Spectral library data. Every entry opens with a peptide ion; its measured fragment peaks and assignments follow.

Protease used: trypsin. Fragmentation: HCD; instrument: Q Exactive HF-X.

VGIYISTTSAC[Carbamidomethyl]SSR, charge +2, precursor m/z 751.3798
102.057	42	?
104.055	75	?
106.265	35	?
120.083	154	?
129.104	173	a2
130.088	62	?
136.078	269	Imm-Y
147.115	202	?
157.099	33	b2
175.121	53	y1
177.105	34	?
205.100	49	?
218.062	66	?
225.163	50	?
241.132	38	?
249.163	204	int IY-CO
260.147	33	?
270.185	371	b3
277.122	47	?
277.158	151	int IY
278.157	319	?
304.166	82	?
334.181	152	int GIY
338.247	37	?
377.208	53	?
389.189	76	?
405.257	182	a4
407.200	71	?
433.251	235	b4
440.257	34	?
447.273	63	?
509.219	57	y4
518.339	91	a5
546.339	44	b5
547.253	37	?
554.272	90	?
580.257	75	y5
637.367	38	?
667.291	158	y6
673.297	153	?
675.315	126	?
717.340	35	?
729.845	45	?
742.858	52	?
768.341	191	y7
786.383	96	?
830.423	55	?
838.380	196	?
869.388	255	y8
920.401	53	?
921.445	47	?
938.409	37	y9-H2O
949.450	194	?
951.466	103	?
956.423	999	y9
1068.527	48	?
1069.508	390	y10
1096.521	123	?
1155.559	48	?
1197.569	64	?
1225.565	349	?
1232.574	234	y11
1328.605	41	?
1356.607	96	?
Confidence: very strong